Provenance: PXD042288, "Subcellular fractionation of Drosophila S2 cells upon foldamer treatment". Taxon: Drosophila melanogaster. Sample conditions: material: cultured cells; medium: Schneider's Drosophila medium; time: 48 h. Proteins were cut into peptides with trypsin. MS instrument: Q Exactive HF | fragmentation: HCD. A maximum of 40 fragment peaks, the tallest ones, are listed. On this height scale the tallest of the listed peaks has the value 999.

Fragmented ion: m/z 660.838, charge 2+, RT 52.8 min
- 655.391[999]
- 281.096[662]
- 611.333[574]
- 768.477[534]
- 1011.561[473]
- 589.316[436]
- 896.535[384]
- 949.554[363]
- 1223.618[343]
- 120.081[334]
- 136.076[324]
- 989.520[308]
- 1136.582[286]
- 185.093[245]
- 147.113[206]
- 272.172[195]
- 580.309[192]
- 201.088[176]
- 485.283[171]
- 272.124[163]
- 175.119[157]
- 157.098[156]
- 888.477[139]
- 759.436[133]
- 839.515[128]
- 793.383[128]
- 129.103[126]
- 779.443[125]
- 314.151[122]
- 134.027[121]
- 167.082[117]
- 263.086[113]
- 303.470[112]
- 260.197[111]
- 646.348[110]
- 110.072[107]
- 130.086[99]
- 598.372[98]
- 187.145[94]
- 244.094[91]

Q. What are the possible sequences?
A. PSFTEIEQELK
Conf.: very strong

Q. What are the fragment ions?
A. 147.113: y1; 260.197: y2; 646.348: y5; 759.436: y6; 888.477: y7; 989.520: y8; 1136.582: y9; 1223.618: y10; 185.093: b2; 129.103: y1-H2O; 130.086: y1-NH3; 167.082: b2-H2O; 314.151: b3-H2O; 157.098: a2; 120.081: immonium F

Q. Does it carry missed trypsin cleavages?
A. Missed sites: 0.

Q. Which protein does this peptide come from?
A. LD11307p (Dmel\CG8545, A1Z909), residues 697 to 707 (not unique: other genes encoding it, 1).

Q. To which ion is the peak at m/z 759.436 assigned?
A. m/z 759.436 is due to y6, that is, the last 6 residues (IEQELK), charge 1+.